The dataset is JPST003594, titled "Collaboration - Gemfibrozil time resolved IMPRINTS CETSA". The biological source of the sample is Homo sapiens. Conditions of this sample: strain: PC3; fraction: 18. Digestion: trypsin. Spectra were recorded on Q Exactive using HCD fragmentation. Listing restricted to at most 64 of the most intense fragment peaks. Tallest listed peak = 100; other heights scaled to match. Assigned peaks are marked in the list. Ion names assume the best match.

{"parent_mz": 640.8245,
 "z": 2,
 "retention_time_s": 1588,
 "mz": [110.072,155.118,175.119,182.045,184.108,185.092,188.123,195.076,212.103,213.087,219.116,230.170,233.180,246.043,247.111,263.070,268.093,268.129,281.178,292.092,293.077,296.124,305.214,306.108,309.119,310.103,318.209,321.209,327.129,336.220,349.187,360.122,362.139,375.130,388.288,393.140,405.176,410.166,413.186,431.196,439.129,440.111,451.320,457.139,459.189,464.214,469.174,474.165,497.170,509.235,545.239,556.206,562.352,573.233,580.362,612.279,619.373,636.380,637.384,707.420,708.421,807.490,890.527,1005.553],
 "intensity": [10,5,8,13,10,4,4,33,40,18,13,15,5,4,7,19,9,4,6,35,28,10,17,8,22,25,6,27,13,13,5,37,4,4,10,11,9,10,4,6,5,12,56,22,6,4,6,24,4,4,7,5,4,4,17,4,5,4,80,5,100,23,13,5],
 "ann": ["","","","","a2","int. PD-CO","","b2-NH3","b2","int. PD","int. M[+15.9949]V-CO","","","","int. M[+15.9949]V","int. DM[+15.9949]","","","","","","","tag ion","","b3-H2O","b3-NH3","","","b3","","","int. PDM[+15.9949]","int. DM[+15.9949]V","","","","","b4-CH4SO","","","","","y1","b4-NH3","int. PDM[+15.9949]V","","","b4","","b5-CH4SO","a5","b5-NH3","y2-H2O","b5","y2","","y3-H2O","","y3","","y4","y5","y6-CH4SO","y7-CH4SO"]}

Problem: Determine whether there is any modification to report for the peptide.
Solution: Yes, modified as follows: oxidation on M4 and a TMTpro tag on K9.

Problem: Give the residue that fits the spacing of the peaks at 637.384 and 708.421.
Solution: They sit 71.037 apart, and that matches alanine (A) (residue mass 71.037).

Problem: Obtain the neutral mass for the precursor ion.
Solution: In daltons, 1279.634, from (m/z − 1.00728) × 2.

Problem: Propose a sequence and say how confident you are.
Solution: NPDM[+15.9949]VAGEK[+304.2071] - confident

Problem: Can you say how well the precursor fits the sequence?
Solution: The computed m/z is 640.8274; the error is therefore -4.6 ppm.

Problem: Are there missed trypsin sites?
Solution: None.

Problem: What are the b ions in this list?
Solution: b2, b3, b4 and b5.